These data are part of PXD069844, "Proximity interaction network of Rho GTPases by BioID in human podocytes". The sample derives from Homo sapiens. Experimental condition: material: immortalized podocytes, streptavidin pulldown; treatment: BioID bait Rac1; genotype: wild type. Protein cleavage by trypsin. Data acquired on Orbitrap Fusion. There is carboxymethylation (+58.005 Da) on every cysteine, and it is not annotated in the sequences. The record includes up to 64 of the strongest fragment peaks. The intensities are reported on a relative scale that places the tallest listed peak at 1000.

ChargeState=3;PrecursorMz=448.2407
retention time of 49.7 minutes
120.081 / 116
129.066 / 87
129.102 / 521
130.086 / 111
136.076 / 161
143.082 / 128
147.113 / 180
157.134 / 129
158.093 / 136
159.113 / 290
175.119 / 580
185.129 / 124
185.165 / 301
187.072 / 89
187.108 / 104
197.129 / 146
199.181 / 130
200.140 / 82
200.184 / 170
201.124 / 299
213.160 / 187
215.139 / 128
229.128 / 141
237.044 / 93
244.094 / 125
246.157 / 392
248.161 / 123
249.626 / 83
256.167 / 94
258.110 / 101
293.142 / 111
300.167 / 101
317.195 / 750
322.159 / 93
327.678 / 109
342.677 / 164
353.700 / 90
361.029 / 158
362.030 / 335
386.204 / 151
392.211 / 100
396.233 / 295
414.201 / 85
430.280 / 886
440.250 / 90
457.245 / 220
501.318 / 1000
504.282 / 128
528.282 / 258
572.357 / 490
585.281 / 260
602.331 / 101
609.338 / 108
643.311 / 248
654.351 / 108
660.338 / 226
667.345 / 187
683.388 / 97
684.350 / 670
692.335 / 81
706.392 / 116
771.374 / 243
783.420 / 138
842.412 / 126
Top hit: AKADAADQAALAAR, confident, 98%
PTMs: none | Molecular formula: C55H95N19O20 | Calculated monoisotopic mass: 1341.7001 Da | Precursor mass error: +0.1 ppm | Explained intensity: 50% | Bonds covered: 11 of 13 | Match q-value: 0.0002 | Protein's organism: Homo sapiens | Measured neutral mass: 1341.700 Da
Ions assigned:
m/z 175.119: y1
m/z 246.157: y2
m/z 317.195: y3
m/z 430.280: y4
m/z 501.318: y5
m/z 572.357: y6
m/z 200.140: b2
m/z 386.204: b4
m/z 457.245: b5
m/z 229.128: b5^2
m/z 528.282: b6
m/z 643.311: b7
m/z 322.159: b7^2
m/z 771.374: b8
m/z 842.412: b9
m/z 158.093: y1-NH3
m/z 300.167: y3-NH3
m/z 683.388: y7-NH3
m/z 143.082: internal AA
m/z 157.134: internal AL-CO
m/z 185.129: internal AL
m/z 187.072: internal AD
m/z 244.094: internal DQ
m/z 256.167: internal AAL
m/z 258.110: internal ADA